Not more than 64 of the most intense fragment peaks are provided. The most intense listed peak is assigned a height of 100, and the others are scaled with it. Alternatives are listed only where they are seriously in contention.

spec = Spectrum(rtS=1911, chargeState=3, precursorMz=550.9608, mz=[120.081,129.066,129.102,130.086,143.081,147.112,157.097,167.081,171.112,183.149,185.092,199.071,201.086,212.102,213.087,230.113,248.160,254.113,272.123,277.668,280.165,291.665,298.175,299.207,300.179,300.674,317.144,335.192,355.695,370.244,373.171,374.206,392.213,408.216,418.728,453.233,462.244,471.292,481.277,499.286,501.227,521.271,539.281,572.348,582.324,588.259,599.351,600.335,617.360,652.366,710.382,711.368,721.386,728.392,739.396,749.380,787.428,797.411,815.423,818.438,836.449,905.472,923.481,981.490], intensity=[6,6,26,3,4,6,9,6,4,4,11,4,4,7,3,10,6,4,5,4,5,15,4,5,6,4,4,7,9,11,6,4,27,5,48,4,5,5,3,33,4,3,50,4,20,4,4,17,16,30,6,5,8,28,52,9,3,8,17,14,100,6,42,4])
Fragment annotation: Imm-F 120.081, y1-H2O 129.102, y1-NH3 130.086, int. AA 143.081, y1 147.112, int. SP-CO 157.097, int. SP-H2O 167.081, int. VA 171.112, int. SP 185.092, int. AE 201.086, int. TQ-H2O 212.102, int. TQ 230.113, y2 248.160, int. AAE-H2O 254.113, int. AAE 272.123, int. PSL-H2O 280.165, b6-H2O++ 291.665, int. PSL 298.175, b3 299.207, b6++ 300.674, int. TQS 317.144, y3 335.192, b7-H2O++ 355.695, b4 370.244, int. AAET 373.171, y4-H2O 374.206, y4 392.213, b8++ 408.216, y8++ 418.728, y9++ 462.244, a5 471.292, b5-H2O 481.277, b5 499.286, y5-H2O 521.271, y5 539.281, b6-H2O 582.324, b6 600.335, y6 652.366, b7-H2O 710.382, b7-NH3 711.368, y7-H2O 721.386, b7 728.392, y7 739.396, a8 787.428, b8-H2O 797.411, b8 815.423, y8-H2O 818.438, y8 836.449, y9-H2O 905.472, y9 923.481, b10-H2O 981.490
Leading candidate: KVAAETQSPSLFGSTK (confidence 99%)
Modifications: none
Formula: C72H119N19O25
Monoisotopic mass: 1649.8625 Da
Error: -1.1 ppm
Matched intensity: 91%
Source protein: Nuclear pore complex protein Nup50 (NUP50, Q9UKX7)
Taxon: Homo sapiens
Neutral mass: 1649.861 Da
Residues whose order the peaks leave open: K1-A3

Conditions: The biological material was derived from Homo sapiens. Dissociation method: HCD.